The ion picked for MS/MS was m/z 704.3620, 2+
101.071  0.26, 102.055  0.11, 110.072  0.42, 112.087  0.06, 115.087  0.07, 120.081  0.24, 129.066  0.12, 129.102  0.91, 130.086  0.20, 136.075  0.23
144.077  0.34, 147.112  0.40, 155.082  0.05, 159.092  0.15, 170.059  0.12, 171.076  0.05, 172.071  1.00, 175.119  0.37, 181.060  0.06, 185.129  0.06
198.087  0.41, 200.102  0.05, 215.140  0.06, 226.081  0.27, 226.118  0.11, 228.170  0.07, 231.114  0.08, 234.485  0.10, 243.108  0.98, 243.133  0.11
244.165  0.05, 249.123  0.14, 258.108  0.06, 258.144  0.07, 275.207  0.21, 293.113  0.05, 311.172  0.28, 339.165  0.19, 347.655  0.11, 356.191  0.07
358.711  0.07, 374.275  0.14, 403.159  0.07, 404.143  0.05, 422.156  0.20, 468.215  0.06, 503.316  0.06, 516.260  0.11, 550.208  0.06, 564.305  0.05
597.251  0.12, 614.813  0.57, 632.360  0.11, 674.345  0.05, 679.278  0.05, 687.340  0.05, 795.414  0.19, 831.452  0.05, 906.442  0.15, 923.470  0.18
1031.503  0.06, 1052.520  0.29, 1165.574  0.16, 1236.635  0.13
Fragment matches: 101.071 [imm(Q)] | 102.055 [imm(E)] | 129.102 [y1-H2O] | 130.086 [y1-NH3] | 136.075 [imm(Y)] | 144.077 [a1] | 147.112 [y1] | 172.071 [b1] | 185.129 [int AL] | 215.140 [int LE-CO] | 226.081 [b2-NH3] | 228.170 [int VK] | 243.108 [b2] | 243.133 [int LE] | 258.108 [int EQ] | 275.207 [y2] | 293.113 [int YE] | 339.165 [b3-NH3] | 356.191 [b3] | 374.275 [y3] | 404.143 [int YEE-H2O] | 422.156 [int YEE] | 503.316 [y4] | 632.360 [y5] | 795.414 [y6] | 906.442 [y7-NH3] | 923.470 [y7] | 1052.520 [y8] | 1236.635 [y10]
What it could be:
1) [Carbamyl]-QALEQYEEVKK | 0.99
Chemical formula: C61H98N16O22
Monoisotopic mass: 1406.7042 Da
Bond coverage: 10 of 10
Protein: Switch-associated protein 70 (SWAP70, Q9UH65)
Position in protein: 512-522

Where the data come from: Organism: Homo sapiens. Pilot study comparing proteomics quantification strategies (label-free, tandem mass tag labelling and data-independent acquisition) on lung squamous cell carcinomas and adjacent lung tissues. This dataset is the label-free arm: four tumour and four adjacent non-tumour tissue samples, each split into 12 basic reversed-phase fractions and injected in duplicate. Experimental condition: material: lung tissue; clinical group: adjacent non-tumor lung; method: label-free LC-MS/MS, Q Exactive, basic reversed-phase fractionation; fraction: bRPLC fraction 11. The protease here was trypsin. Fragmentation mode: HCD.